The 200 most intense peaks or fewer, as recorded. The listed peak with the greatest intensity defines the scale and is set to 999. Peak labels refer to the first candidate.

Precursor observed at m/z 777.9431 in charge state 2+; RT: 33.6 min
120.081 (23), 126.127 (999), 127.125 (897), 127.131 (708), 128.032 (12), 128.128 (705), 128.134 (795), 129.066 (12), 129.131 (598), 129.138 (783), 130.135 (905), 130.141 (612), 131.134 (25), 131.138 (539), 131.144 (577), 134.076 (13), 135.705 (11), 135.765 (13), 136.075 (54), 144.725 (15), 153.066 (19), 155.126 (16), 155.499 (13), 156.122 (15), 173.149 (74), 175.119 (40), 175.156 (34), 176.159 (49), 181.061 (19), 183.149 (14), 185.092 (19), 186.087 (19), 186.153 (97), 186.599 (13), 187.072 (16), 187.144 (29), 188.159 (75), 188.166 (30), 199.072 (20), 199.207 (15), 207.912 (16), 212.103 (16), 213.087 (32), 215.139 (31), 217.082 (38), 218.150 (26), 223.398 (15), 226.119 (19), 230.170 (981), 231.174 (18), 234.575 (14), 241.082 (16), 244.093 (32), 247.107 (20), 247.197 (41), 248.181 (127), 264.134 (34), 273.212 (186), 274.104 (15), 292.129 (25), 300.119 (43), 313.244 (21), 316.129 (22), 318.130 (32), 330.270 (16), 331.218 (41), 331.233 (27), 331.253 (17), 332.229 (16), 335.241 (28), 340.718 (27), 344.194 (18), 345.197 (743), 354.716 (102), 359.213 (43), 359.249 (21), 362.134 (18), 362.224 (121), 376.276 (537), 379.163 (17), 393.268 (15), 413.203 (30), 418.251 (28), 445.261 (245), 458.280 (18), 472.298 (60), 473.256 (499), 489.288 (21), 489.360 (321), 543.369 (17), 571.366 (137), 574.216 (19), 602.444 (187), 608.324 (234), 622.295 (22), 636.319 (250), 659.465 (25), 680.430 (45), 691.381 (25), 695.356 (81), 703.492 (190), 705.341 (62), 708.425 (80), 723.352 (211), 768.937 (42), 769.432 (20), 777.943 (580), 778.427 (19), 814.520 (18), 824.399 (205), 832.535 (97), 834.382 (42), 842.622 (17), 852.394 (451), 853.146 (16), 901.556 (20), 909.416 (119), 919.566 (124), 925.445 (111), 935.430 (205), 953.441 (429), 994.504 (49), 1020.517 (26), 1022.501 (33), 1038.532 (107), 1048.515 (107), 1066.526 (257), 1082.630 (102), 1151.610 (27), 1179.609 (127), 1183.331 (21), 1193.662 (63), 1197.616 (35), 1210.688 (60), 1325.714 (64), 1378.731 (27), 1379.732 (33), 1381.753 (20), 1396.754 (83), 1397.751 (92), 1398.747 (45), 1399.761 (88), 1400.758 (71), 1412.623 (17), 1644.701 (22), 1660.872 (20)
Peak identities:
ion	m/z
y1	376.276
y2	489.360
y3	602.444
y4	703.492
y5	832.535
y6	919.566
y7	1082.630
y8	1210.688
b1	345.197
b2	473.256
b3	636.319
b4	723.352
b5	852.394
b6	953.441
b7	1066.526
b8	1179.609
y1-NH3	359.249
y5-H2O	814.520
y6-H2O	901.556
y8-NH3	1193.662
b4-H2O	705.341
b5-H2O	834.382
b6-H2O	935.430
b7-H2O	1048.515
a2	445.261
a3	608.324
a4	695.356
a5	824.399
a6	925.445
a7	1038.532
a8	1151.610
precursor-H2O^2	768.937
precursor^2	777.943
int. TL-CO	187.144
int. SE-H2O	199.072
int. TL	215.139
int. SE	217.082
int. QY-CO	264.134
int. QY	292.129
int. SET-H2O	300.119
int. SET	318.130
int. QYS	379.163
imm Y	136.075
tag ion	230.170
tag reporter	126.127
tag reporter	127.125
tag reporter	127.131
tag reporter	128.128
tag reporter	128.134
tag reporter	129.131
tag reporter	129.138
tag reporter	130.135
tag reporter	130.141
tag reporter	131.134
tag reporter	131.138
tag reporter	131.144
tag ion M+1	231.174
precursor-H2O^2 M+1	769.432
Proposed peptide: (tmt)-DQYSETLLK(tmt) - high
Modified residues: a TMT 6/10/11-plex tag on the N-terminus and a TMT 6/10/11-plex tag on K9
Chemical formula: C64[13C]8H117N13[15N]2O22
Theoretical neutral mass: 1553.8707 Da
Mass error: +0.6 ppm
Protein match: Exocyst complex component (Exoc6b, A0ABK0M2U2)
Location: 430-438
Protein's organism: Rattus norvegicus
Stretches of unproven order: none

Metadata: Sample origin: Rattus norvegicus. Sample conditions: material: whole brain. Peptides were produced with trypsin as the protease. Setup: Orbitrap Fusion, HCD.